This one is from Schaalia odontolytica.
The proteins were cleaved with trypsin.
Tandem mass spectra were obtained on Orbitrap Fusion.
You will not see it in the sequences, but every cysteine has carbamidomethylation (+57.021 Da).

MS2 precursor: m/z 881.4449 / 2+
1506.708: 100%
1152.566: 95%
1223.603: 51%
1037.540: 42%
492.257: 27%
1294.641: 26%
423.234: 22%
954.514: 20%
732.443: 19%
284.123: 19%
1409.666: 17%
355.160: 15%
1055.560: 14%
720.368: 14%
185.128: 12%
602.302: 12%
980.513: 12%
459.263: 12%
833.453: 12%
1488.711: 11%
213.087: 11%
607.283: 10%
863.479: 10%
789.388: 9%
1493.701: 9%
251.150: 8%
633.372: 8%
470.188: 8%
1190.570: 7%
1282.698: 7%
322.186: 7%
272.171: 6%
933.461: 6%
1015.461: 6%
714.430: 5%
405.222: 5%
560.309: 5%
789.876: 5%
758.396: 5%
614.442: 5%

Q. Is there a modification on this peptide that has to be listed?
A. None.

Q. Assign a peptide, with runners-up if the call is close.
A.
- LAAPDAADGFLLDGYPR [99%]

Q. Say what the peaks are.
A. 185.13 is b2, 213.09 is int(PD), 272.17 is y2, 284.12 is int(APD), 355.16 is int(AAPD), 470.19 is int(PDAAD), 492.26 is y4, 607.28 is y5, 720.37 is y6, 789.39 is y15²⁺, 833.45 is y7, 980.51 is y8, 1037.54 is y9, 1152.57 is y10, 1223.60 is y11, 1294.64 is y12, 1409.67 is y13, 1488.71 is y14-H2O, 1506.71 is y14

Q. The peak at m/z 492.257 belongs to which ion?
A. Identity of m/z 492.257: y4 - the last 4 residues (GYPR), charge 1+.